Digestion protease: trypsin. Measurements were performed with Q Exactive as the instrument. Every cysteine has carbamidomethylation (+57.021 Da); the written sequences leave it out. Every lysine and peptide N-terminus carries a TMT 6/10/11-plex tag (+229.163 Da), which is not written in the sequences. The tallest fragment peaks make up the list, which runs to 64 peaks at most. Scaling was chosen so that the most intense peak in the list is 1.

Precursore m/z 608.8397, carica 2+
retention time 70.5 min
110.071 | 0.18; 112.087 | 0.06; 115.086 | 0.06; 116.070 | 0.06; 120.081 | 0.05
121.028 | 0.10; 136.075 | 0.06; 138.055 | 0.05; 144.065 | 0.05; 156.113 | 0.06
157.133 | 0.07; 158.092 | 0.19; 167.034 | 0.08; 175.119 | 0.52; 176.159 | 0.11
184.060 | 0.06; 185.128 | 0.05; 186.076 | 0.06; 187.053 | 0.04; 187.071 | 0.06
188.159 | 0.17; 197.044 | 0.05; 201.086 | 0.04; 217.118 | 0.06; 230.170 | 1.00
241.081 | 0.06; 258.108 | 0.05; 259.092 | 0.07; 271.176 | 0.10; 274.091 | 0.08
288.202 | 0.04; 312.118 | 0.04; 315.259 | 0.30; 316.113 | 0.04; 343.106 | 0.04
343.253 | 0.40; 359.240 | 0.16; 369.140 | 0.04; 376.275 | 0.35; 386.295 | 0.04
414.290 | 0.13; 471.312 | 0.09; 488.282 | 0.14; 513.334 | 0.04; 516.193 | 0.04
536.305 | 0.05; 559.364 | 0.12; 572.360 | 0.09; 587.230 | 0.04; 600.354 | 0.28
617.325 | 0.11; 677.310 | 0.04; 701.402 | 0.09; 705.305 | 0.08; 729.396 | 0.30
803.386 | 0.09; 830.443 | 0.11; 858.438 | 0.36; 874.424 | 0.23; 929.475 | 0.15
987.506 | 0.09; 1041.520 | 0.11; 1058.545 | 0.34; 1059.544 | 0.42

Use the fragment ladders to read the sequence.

The precursor's neutral mass is 1215.665 Da, given m/z 608.8397 and charge 2+.

Starting from water plus a proton (19.018), the y series reads from the C-terminus:
y1 175.119: +156.101 = R
y2 288.202: +113.083 = L/I
y3 359.240: +71.038 = A
y4 488.282: +129.042 = E
y5 617.325: +129.043 = E
y? 803.386: +186.061 = a gap consistent with W, or A + D, or E + G
y? 874.424: +71.038 = A
Difference between MH+ and the last y ion: 342.25 = L/I with the terminal +229.16

From a start of one proton (1.007), the b ions read from the N-terminal end:
b1 343.253: +342.246 = L/I with the terminal +229.16
b2 414.290: +71.037 = A
b3 471.312: +57.022 = G
b4 600.354: +129.042 = E
b5 729.396: +129.042 = E
b6 858.438: +129.042 = E
b7 929.475: +71.037 = A
Gap between the last b ion and the whole peptide (MH+, less water): 269.19 = a gap consistent with L/I + R

Sequence matched: LAGEEEALR (theoretical mass 1215.666 Da). Note that the steps do not separate L from I.

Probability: 0.99
Assignments: {"112.087": "immonium R-NH3", "157.133": "int AL-CO", "158.092": "y1-NH3", "175.119": "y1", "185.128": "int AL", "187.071": "int GE", "201.086": "int EA", "230.170": "intact tag", "241.081": "int EE-H2O", "258.108": "int AGE", "259.092": "int EE", "271.176": "y2-NH3", "288.202": "y2", "315.259": "a1", "316.113": "int GEE", "343.253": "b1", "359.240": "y3", "386.295": "a2", "414.290": "b2", "471.312": "b3", "488.282": "y4", "572.360": "a4", "600.354": "b4", "617.325": "y5", "701.402": "a5", "729.396": "b5", "803.386": "y7", "830.443": "a6", "858.438": "b6", "874.424": "y8", "929.475": "b7"}